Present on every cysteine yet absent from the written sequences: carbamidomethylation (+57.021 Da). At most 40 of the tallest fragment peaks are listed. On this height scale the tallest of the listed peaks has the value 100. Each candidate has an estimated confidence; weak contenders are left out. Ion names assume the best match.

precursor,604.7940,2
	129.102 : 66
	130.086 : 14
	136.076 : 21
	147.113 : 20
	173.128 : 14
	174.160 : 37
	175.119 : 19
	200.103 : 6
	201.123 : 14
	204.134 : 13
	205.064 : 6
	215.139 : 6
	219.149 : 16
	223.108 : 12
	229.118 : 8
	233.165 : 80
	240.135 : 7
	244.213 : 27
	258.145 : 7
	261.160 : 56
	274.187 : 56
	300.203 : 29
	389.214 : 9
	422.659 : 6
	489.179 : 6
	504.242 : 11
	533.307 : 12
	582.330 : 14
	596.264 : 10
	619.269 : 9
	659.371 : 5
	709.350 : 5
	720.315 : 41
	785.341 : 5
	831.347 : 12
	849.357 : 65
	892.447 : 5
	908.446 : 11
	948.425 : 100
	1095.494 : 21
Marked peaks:
948.43: y8+
233.17: a2+
849.36: y7+
261.16: b2+
274.19: y2+
720.32: y6+
1095.49: y9+
175.12: y1+
201.12: internal VE-CO
831.35: y7-H2O+
504.24: y4+
389.21: y3+
619.27: y5+
229.12: internal VE
Rank 1: IFVETDDDVR [99%]
Modifications: none
Formula: C52H81N13O20
Mass error: +1.1 ppm
Bonds covered: 9 of 9
Protein's organism: Entamoeba histolytica
Residues the ladder does not order: none

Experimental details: Taxon: Entamoeba histolytica HM-1:IMSS. Experimental condition: strain: HM-1:IMSS; material: trophozoites; genotype: HA-EhRacM overexpression; treatment: DSP crosslinking; medium: BIS medium; extract: anti-HA co-immunoprecipitation eluate. The digest was prepared with trypsin. Spectra were acquired on Orbitrap Fusion Lumos.